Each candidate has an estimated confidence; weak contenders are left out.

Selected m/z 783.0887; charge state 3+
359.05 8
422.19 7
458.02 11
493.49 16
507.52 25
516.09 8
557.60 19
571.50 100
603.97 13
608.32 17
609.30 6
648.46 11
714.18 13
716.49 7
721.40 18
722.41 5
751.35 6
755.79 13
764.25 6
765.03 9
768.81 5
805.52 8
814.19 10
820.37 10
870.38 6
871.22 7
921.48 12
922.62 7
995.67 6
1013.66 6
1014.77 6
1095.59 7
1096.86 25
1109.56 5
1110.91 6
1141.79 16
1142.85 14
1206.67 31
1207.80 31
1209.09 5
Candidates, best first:
  [TMT6plex]-EK[TMT6plex]PTVQPGMTVLGESC[Carbamidomethyl]R - 0.99
Formula: C94[13C]8H173N25[15N]2O31S2 | Theoretical neutral mass: 2346.2441 Da | Explained intensity: 64% | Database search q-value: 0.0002 | Observed mass: 2346.244 Da
Peak labels:
359.05 8 unknown
422.19 7 y3
458.02 11 b4(2+)
493.49 16 unknown
507.52 25 b5(2+)
516.09 8 unknown
557.60 19 unknown
571.50 100 b6(2+)
603.97 13 y11(2+)
608.32 17 y5
609.30 6 y5 isotope
648.46 11 b8(2+)
714.18 13 b9(2+)
716.49 7 b2
721.40 18 y6
722.41 5 y6 isotope
751.35 6 unknown
755.79 13 unknown
764.25 6 unknown
765.03 9 unknown
768.81 5 unknown
805.52 8 unknown
814.19 10 b11(2+)
820.37 10 y7
870.38 6 unknown
871.22 7 unknown
921.48 12 y8
922.62 7 y8 isotope
995.67 6 unknown
1013.66 6 b5
1014.77 6 unknown
1095.59 7 unknown
1096.86 25 unknown
1109.56 5 y10
1110.91 6 unknown
1141.79 16 b6
1142.85 14 b6 isotope
1206.67 31 y11
1207.80 31 unknown
1209.09 5 unknown

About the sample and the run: Sample species: Paratrimastix pyriformis. Sample details: material: cells; tmt channels: differential centrifugation subcellular fractions (LOPIT). Proteolysis: trypsin. Instrument = Orbitrap Fusion; fragmentation = CID. Fragment masses are of low resolution, good to about 0.5 m/z.